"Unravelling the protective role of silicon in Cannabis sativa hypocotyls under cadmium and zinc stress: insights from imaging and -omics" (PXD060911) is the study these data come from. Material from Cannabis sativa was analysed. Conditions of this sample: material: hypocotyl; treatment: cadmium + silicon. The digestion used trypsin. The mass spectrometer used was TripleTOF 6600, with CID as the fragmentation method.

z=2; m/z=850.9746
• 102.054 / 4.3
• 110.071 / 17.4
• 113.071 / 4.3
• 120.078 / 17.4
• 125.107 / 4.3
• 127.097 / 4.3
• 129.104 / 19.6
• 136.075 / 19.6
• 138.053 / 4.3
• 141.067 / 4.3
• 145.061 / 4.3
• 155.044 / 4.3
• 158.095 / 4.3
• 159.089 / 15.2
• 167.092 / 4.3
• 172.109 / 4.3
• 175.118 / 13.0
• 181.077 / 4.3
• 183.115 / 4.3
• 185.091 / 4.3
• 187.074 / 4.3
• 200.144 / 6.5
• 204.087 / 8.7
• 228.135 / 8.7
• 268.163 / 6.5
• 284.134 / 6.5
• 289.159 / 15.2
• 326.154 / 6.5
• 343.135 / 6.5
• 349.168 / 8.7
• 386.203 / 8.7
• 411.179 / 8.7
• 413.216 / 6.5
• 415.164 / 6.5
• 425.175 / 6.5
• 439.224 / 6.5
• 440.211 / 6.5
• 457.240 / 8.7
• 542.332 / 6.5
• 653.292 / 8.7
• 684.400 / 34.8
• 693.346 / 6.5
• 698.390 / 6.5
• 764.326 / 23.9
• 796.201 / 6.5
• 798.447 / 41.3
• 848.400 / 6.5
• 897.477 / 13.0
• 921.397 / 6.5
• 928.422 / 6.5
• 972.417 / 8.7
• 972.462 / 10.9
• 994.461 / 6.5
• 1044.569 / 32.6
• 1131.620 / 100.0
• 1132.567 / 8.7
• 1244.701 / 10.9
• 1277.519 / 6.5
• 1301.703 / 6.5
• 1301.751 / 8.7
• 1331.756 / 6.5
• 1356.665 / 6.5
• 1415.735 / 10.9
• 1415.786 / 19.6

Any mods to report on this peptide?
No, none.

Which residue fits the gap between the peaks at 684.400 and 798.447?
Between the peaks lies a gap of 114.047, matching asparagine (N), for which the residue mass is 114.043.

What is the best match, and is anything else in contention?
ATLNGISFVNPTTPIR [99%]

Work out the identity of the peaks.
120.078 imm(F)
158.095 y1-NH3
175.118 y1
228.135 internal LN
268.163 b3-H2O
386.203 internal TLNG
439.224 b5-H2O
440.211 b5-NH3
457.240 b5
684.400 y6
798.447 y7
1044.569 y9
1131.620 y10
1244.701 y11
1301.703 y12
1415.786 y13